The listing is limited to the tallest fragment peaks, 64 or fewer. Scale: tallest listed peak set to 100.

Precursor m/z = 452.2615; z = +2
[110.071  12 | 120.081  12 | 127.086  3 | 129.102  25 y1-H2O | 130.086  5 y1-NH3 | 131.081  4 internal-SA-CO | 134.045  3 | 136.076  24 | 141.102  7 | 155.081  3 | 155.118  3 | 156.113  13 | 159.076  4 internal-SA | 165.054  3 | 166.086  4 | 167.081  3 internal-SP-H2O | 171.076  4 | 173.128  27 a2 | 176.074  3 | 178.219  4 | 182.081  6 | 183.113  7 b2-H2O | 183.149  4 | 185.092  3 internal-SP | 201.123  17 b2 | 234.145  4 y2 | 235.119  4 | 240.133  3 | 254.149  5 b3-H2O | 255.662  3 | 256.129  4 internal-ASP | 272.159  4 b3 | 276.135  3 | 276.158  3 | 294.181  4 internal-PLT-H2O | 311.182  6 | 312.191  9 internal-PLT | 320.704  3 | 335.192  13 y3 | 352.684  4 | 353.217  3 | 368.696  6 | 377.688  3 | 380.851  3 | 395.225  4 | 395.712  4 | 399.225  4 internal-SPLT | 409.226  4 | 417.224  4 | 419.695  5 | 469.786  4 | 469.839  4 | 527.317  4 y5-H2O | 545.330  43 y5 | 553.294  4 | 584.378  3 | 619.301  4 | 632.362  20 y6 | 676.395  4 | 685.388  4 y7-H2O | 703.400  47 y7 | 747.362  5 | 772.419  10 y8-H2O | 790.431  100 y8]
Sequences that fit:
1) ISASPLTSK (near certain)
Modified residues: none
Formula: C39H70N10O14
Monoisotopic mass: 902.5073 Da
Cleavages seen: 6 of 8
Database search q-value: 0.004
Source protein: NBAS subunit of NRZ tethering complex (NBAS, A2RRP1)
Protein's organism: Homo sapiens
Residues whose order the peaks leave open: P5-L6, S8-K9

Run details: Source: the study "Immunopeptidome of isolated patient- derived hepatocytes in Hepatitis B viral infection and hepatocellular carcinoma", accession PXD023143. The analysed material came from Homo sapiens. Experimental condition: extract: HLA-I bound peptides (immunoprecipitation). No protease was used to prepare these peptides. Precursors were fragmented using HCD; instrument: Orbitrap Fusion Lumos.